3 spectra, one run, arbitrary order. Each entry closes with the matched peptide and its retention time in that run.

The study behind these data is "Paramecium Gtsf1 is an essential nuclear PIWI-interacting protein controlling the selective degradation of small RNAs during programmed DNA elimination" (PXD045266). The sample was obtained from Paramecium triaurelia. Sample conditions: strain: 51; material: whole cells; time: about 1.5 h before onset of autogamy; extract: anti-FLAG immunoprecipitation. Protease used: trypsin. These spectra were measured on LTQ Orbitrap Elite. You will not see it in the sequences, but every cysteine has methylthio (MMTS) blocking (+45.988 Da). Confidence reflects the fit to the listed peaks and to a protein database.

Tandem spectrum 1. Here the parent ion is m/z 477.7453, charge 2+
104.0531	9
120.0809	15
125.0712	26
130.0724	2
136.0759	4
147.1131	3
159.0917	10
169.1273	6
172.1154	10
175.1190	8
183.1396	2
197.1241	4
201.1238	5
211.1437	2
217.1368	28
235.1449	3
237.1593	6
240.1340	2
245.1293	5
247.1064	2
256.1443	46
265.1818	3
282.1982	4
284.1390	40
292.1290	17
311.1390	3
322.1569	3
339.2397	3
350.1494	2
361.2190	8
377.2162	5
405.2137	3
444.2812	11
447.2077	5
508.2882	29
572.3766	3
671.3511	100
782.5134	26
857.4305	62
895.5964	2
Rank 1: PWYFVSR (firm, 98%)
Fragment assignments: immonium F 120.08; immonium Y 136.08; immonium W 159.09; y1 175.12; a2 256.14; b2 284.14; internal-YF 311.14; internal-WY-CO 322.16; internal-WY 350.15; y3 361.22; b3 447.21; y4 508.29; y5 671.35; y6 857.43
RT: 80.5 min

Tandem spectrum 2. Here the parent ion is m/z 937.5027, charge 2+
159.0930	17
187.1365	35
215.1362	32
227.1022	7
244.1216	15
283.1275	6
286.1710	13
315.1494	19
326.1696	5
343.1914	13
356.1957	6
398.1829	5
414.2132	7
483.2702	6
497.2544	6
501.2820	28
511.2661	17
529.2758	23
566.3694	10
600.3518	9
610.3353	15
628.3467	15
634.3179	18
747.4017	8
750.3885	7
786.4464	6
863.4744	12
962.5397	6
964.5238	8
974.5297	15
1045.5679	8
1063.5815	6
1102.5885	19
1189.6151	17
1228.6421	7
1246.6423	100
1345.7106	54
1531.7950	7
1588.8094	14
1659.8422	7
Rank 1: TLAGWVGSGAGGIIHLTTY (good, 90%)
Fragment assignments: immonium W 159.09; b2 215.14; y2 283.13; b3 286.17; b4 343.19; internal-AGWV 414.21; y4 497.25; a5 501.28; b5-H2O 511.27; b5 529.28; a6 600.35; b6-H2O 610.34; b6 628.35; y5 634.32; y6 747.40; y9 974.53; y10 1045.57; y11 1102.59; y12 1189.62; y13-H2O 1228.64; y13 1246.64; y14 1345.71; y15 1531.80; y16 1588.81; y17 1659.84
RT: 115.9 min

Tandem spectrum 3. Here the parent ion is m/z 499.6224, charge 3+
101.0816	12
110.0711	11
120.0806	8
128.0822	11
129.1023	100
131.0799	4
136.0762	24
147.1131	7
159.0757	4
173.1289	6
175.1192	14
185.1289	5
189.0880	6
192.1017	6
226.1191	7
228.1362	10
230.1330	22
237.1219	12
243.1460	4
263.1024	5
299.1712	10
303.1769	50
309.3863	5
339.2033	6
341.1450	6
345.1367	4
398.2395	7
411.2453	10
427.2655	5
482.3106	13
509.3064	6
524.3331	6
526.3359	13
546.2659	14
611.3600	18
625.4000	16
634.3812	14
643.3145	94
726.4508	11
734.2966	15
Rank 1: KNLAVVTKPGADQR (firm, 99%)
Fragment assignments: y1 175.12; internal-LA 185.13; b2-NH3 226.12; internal-NL 228.14; b2 243.15; internal-NLA 299.17; y2 303.18; b3-NH3 339.20; internal-PGAD 341.15; internal-NLAV 398.24; b4 427.27; b5-NH3 509.31; b5 526.34; y5 546.27; b6 625.40; y6 643.31; b7 726.45
RT: 26.5 min